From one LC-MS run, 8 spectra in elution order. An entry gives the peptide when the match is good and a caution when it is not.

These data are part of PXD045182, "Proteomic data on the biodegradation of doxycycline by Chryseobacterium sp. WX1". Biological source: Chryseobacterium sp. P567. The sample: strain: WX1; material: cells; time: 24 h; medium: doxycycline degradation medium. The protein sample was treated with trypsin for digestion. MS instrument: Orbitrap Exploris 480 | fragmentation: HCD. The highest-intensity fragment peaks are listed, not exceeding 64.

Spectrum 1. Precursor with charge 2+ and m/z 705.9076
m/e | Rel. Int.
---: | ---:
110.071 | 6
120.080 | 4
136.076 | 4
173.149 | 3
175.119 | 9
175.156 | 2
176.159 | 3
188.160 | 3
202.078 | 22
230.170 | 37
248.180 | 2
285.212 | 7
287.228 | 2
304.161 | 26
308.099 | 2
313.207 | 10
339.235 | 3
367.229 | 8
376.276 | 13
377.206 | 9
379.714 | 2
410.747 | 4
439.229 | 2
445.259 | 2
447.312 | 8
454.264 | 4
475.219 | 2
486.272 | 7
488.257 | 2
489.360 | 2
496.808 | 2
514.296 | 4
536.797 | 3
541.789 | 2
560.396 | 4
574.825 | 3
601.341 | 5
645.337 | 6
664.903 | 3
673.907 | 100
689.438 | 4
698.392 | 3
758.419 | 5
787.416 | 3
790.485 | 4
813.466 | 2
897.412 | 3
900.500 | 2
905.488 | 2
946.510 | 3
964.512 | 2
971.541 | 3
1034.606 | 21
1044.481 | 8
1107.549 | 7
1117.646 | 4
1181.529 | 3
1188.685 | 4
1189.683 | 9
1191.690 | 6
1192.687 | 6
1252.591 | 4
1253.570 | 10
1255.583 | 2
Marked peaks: y(1) at 376.276; y(2) at 447.312; y(3) at 560.396; y(4) at 689.438; y(5) at 790.485; y(7) at 1034.606; b(1) at 377.206; b(5)-CH4SO at 787.416; b(6)-CH4SO at 900.500; b(7)-CH4SO at 971.541; precursor-CH4SO++ at 673.907; immonium F at 120.080; intact tag at 230.170
Rank 1: (+229.16)-M(+15.99)PFTEIAK(+229.16)
Confidence in the match: very likely

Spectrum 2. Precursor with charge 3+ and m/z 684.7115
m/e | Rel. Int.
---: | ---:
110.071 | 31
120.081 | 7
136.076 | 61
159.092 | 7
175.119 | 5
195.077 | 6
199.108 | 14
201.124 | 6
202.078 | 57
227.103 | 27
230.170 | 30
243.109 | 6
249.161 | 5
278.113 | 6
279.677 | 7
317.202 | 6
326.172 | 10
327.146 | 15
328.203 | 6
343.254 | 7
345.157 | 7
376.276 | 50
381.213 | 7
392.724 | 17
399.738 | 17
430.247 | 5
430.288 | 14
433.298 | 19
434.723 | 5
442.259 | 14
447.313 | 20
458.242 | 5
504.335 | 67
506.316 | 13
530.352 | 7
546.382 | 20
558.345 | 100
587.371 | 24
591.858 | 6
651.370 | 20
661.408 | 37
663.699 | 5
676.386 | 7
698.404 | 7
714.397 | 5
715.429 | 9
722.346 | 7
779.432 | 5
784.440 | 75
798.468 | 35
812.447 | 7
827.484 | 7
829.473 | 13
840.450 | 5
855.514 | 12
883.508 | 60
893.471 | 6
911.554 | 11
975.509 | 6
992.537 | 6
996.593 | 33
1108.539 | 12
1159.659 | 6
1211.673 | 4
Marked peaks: y(1) at 376.276; y(2) at 447.313; y(3) at 504.335; y(4) at 651.370; y(5) at 779.432; y(6) at 893.471; b(1) at 317.202; b(2) at 430.288; b(3) at 558.345; b(5) at 784.440; b(6) at 883.508; b(7) at 996.593; b(8) at 1159.659; y(4)-CH4SO at 587.371; y(5)-CH4SO at 715.429; y(6)-CH4SO at 829.473; y(7)-CH4SO at 992.537; a(3) at 530.352; a(6) at 855.514; int. PE-CO at 199.108; int. PE at 227.103; int. NQ at 243.109; int. YN at 278.113; int. PEV at 326.172; immonium Y at 136.076; intact tag at 230.170
Rank 1: (+229.16)-SLQPEVLYNQM(+15.99)GAK(+229.16)
Confidence in the match: near certain

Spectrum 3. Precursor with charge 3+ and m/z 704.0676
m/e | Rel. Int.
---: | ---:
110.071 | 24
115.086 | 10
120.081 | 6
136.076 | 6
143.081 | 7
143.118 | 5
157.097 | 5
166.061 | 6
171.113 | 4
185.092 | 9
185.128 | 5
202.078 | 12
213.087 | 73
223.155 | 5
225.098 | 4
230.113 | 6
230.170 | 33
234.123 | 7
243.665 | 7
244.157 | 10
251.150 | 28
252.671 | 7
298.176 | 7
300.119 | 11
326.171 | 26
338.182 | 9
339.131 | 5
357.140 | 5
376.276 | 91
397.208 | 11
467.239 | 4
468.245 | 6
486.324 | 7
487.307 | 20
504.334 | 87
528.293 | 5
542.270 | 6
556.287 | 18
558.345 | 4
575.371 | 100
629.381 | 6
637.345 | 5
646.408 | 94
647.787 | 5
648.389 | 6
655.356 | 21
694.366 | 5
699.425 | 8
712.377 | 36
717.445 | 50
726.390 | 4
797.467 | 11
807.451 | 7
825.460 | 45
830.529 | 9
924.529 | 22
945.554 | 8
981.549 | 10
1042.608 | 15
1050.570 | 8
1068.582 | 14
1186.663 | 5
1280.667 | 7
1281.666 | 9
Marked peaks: y(1) at 376.276; y(2) at 504.334; y(2)++ at 252.671; y(3) at 575.371; y(4) at 646.408; y(5) at 717.445; y(6) at 830.529; y(7) at 945.554; y(8) at 1042.608; y(10) at 1186.663; b(2) at 251.150; b(3) at 338.182; b(5) at 556.287; b(6) at 655.356; b(7) at 712.377; b(8) at 825.460; b(9) at 924.529; b(10) at 981.549; b(11) at 1068.582; b(13) at 1280.667; y(2)-H2O at 486.324; y(2)-NH3 at 487.307; y(2)-NH3++ at 244.157; y(3)-NH3 at 558.345; y(4)-NH3 at 629.381; b(4)-H2O at 467.239; b(4)-H2O++ at 234.123; b(6)-H2O at 637.345; b(7)-H2O at 694.366; b(8)-H2O at 807.451; b(11)-H2O at 1050.570; a(2) at 223.155; a(5) at 528.293; a(8) at 797.467; int. AA-CO at 115.086; int. AA at 143.081; int. AV-CO at 143.118; int. VG at 157.097; int. AV at 171.113; int. SP at 185.092; int. LA at 185.128; int. PD at 213.087; int. HS at 225.098; int. SPD at 300.119; int. PDL at 326.171; int. GSPD at 357.140; int. PDLA at 397.208; int. PDLAA at 468.245; immonium H at 110.071; immonium F at 120.081; intact tag at 230.170; b(13) 13C at 1281.666
Rank 1: LHSFAVGLVGSPDLAAAQK(+229.16)
Confidence in the match: near certain

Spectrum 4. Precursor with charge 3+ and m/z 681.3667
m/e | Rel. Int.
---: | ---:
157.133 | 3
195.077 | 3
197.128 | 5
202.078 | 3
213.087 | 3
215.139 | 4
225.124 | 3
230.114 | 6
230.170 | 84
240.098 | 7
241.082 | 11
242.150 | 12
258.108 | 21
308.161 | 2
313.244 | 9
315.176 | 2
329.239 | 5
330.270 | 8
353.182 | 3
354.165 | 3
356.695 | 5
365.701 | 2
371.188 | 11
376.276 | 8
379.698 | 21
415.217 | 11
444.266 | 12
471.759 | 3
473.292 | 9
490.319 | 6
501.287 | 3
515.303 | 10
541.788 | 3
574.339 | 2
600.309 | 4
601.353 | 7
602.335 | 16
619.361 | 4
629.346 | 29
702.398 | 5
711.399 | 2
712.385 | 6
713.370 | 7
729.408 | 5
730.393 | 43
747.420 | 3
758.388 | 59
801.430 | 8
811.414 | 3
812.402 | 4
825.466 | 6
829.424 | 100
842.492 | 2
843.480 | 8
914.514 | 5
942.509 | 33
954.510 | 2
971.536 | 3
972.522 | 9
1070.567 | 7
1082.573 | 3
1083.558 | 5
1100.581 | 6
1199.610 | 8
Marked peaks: none
Rank 1: none found

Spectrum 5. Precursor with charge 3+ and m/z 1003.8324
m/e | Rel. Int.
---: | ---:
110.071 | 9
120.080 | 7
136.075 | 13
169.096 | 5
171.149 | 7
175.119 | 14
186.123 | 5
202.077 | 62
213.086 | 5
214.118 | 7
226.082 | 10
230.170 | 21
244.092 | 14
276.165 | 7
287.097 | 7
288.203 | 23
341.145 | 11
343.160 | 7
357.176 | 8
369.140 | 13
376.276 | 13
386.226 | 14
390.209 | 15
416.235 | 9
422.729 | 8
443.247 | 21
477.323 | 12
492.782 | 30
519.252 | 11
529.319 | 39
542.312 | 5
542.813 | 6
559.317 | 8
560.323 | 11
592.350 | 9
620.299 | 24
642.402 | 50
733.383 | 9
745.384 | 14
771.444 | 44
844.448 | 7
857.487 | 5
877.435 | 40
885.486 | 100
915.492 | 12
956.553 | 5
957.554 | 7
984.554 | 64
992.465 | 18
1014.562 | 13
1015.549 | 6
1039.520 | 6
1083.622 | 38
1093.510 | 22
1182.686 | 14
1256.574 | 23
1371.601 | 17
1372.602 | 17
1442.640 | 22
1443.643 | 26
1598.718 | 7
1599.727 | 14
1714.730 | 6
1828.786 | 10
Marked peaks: y(1) at 175.119; y(2) at 276.165; y(3) at 390.209; y(4) at 519.252; y(5) at 620.299; y(6) at 733.383; y(8) at 877.435; y(9) at 992.465; y(10) at 1093.510; y(11) at 1256.574; y(12) at 1371.601; y(13) at 1442.640; y(15) at 1598.718; b(2) at 416.235; b(3) at 529.319; b(4) at 642.402; b(5) at 771.444; b(6) at 885.486; b(7) at 984.554; b(8) at 1083.622; b(9) at 1182.686; a(6) at 857.487; int. NV-CO at 186.123; int. NV at 214.118; int. EN-H2O at 226.082; int. EN at 244.092; int. NN(+0.98)G at 287.097; int. ENV at 343.160; int. LEN at 357.176; immonium Y at 136.075; intact tag at 230.170; y(12) 13C at 1372.602; y(13) 13C at 1443.643
Rank 1: (+229.16)-DALLENVVVNN(+0.98)GVADYTDGSITENTR
Confidence in the match: very likely
Alternatives: (+229.16)-DALLENVVVN(+0.98)NGVADYTDGSITENTR, long shot

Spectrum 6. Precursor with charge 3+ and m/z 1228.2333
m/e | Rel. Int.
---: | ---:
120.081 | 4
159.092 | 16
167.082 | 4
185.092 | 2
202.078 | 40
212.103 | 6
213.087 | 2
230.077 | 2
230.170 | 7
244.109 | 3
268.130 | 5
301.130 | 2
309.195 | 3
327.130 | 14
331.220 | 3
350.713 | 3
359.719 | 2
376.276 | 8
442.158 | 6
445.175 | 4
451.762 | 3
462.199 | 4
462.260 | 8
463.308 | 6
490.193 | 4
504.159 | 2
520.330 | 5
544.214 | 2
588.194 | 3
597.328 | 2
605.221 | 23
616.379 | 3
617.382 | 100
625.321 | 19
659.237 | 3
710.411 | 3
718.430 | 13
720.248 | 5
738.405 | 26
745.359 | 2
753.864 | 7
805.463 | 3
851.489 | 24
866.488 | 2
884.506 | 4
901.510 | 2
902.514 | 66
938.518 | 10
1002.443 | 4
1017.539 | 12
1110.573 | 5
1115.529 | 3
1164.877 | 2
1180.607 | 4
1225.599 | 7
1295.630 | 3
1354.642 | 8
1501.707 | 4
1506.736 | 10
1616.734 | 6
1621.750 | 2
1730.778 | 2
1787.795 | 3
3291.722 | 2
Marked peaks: y(1) at 376.276; y(2) at 463.308; y(3) at 520.330; y(4) at 617.382; y(4)++ at 309.195; y(5) at 718.430; y(5)++ at 359.719; y(6) at 805.463; y(7) at 902.514; y(7)++ at 451.762; y(8) at 1017.539; y(9) at 1180.607; y(10) at 1295.630; y(12) at 1506.736; y(12)++ at 753.864; y(13) at 1621.750; b(1) at 331.220; b(2) at 462.260; b(3) at 625.321; b(4) at 738.405; b(5) at 851.489; b(6) at 938.518; b(8) at 1110.573; b(9) at 1225.599; b(10) at 1354.642; b(11) at 1501.707; b(12) at 1616.734; b(14) at 1730.778; b(15) at 1787.795; y(5)-H2O++ at 350.713; y(7)-H2O at 884.506; y(12)-NH3++ at 745.359; a(3) at 597.328; a(4) at 710.411; int. PS-H2O at 167.082; int. PS at 185.092; int. PN at 212.103; int. DP at 213.087; int. ND at 230.077; int. DPN at 327.130; int. DPND at 442.158; int. PNDY at 490.193; int. PNDYD at 605.221; immonium F at 120.081; immonium W at 159.092; intact tag at 230.170
Rank 1: (+229.16)-TMYIISGDDEFDGGGW(+15.99)ADPNDYDPSTPGSK(+229.16) isolated at M+1
Confidence in the match: very likely

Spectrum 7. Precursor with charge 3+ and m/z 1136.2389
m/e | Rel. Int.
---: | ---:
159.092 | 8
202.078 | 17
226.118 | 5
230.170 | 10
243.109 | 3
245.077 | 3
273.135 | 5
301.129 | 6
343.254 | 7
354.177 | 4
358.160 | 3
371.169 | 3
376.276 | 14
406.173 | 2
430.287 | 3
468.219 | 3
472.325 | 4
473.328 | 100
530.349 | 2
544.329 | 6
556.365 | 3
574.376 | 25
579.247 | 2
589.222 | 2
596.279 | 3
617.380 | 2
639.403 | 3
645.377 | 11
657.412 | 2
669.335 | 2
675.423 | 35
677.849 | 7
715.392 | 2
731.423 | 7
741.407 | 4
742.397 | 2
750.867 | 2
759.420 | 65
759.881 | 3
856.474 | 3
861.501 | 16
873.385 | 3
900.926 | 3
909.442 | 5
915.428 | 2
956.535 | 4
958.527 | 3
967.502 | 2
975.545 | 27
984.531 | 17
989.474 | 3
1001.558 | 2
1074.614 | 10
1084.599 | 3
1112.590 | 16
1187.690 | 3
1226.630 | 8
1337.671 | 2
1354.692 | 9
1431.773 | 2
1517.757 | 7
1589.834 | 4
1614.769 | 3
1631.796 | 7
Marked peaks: y(1) at 376.276; y(2) at 473.328; y(3) at 574.376; y(4) at 675.423; y(5) at 861.501; y(6) at 975.545; y(7) at 1074.614; y(8) at 1187.690; y(10) at 1431.773; y(12) at 1589.834; b(1) at 343.254; b(2) at 430.287; b(3) at 544.329; b(4) at 645.377; b(5) at 759.420; b(6) at 856.474; b(7) at 984.531; b(8) at 1112.590; b(9) at 1226.630; b(10) at 1354.692; b(11) at 1517.757; b(12) at 1631.796; y(3)-H2O at 556.365; y(4)-H2O at 657.412; y(6)-NH3 at 958.527; b(5)-H2O at 741.407; b(5)-NH3 at 742.397; b(7)-NH3 at 967.502; b(10)-NH3 at 1337.671; b(12)-NH3 at 1614.769; a(4) at 617.380; a(5) at 731.423; a(7) at 956.535; a(8) at 1084.599; int. PQ at 226.118; int. QN at 243.109; int. N(+0.98)E at 245.077; int. NW-CO at 273.135; int. NW at 301.129; int. PQQ at 354.177; int. N(+0.98)EL at 358.160; int. QQN at 371.169; int. NQY at 406.173; int. NPQQ at 468.219; int. PQQNQ at 596.279; immonium W at 159.092; intact tag at 230.170
Rank 1: (+229.16)-LSNTNPQQNQYNWGTN(+0.98)ELVNWTTPK(+229.16)
Confidence in the match: very likely

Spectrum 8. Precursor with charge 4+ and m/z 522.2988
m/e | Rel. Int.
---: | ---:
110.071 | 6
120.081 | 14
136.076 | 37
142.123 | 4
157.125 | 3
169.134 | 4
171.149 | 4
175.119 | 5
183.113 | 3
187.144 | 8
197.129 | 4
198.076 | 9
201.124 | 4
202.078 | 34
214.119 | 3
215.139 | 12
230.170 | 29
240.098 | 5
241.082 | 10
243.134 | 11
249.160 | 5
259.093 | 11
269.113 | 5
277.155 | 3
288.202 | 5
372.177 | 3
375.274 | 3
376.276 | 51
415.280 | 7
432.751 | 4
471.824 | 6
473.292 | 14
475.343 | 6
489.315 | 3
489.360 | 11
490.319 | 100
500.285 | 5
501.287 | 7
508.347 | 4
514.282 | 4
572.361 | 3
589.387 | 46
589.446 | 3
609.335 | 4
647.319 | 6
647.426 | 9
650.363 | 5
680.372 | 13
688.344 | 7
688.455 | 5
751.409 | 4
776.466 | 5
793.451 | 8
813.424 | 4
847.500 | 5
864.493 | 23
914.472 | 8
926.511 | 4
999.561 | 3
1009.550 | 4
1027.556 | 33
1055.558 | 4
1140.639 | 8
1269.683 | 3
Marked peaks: y(1) at 376.276; y(2) at 490.319; y(3) at 589.387; y(4) at 688.455; b(2) at 215.139; b(6) at 609.335; b(7) at 680.372; b(8) at 793.451; b(9) at 864.493; b(9)++ at 432.751; b(10) at 1027.556; b(10)++ at 514.282; b(11) at 1140.639; b(12) at 1269.683; y(2)-NH3 at 473.292; y(3)-NH3 at 572.361; b(2)-H2O at 197.129; b(10)-H2O at 1009.550; a(2) at 187.144; a(10) at 999.561; int. TV-H2O at 183.113; int. TV at 201.124; int. VN at 214.119; int. EE-H2O at 241.082; int. IE at 243.134; int. YI-CO at 249.160; int. EE at 259.093; int. YI at 277.155; int. IEE at 372.177; immonium H at 110.071; immonium Y at 136.076; intact tag at 230.170
Rank 1: ITTVGHAIAYIEEVVNK(+229.16)
Confidence in the match: near certain